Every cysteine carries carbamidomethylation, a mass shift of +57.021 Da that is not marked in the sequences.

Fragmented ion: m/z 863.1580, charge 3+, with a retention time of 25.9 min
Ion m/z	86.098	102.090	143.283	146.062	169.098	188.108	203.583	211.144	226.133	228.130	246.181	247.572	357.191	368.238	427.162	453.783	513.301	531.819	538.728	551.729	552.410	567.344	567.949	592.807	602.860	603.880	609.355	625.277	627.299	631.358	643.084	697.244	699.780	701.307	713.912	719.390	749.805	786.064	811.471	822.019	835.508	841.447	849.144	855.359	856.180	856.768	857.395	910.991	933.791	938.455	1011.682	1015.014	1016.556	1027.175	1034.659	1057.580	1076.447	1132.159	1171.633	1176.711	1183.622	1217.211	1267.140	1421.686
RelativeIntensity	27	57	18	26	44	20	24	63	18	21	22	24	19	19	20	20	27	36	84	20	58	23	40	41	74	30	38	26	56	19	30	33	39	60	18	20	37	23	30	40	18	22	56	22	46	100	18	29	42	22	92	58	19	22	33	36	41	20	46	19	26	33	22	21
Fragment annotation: y_2 at 246.181 | y_11 at 1183.622 | b_3 at 228.130 | b_9 at 835.508 | b_11(2+) at 531.819 | b_12(2+) at 567.344 | b_13(2+) at 602.860 | b_19(2+) at 910.991 | b_22(2+) at 1057.580 | b_24(2+) at 1171.633 | y_14-NH3(2+) at 719.390 | imm L/I at 86.098
Top hit: GVAGALRPLVQAAVTPAPEPPVLDVK with a sodium ion in place of a proton (+21.982 Da) (unlocalised) 0.40

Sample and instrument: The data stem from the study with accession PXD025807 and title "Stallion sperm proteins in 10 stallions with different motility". Species: Equus caballus. Split-sample study of stallion ejaculates: each ejaculate from 10 stallions was analysed as fresh spermatozoa and, from a second aliquot, as frozen-thawed spermatozoa. Label-free proteomics was used to find proteins that discriminate fresh from cryopreserved sperm and relate to motility. Conditions of this sample: material: spermatozoa; method: reversed-phase UHPLC, positive ESI, Q-TOF, auto MS/MS, label-free. Enzymatic digestion was performed using trypsin. Ion dissociation was performed by CID.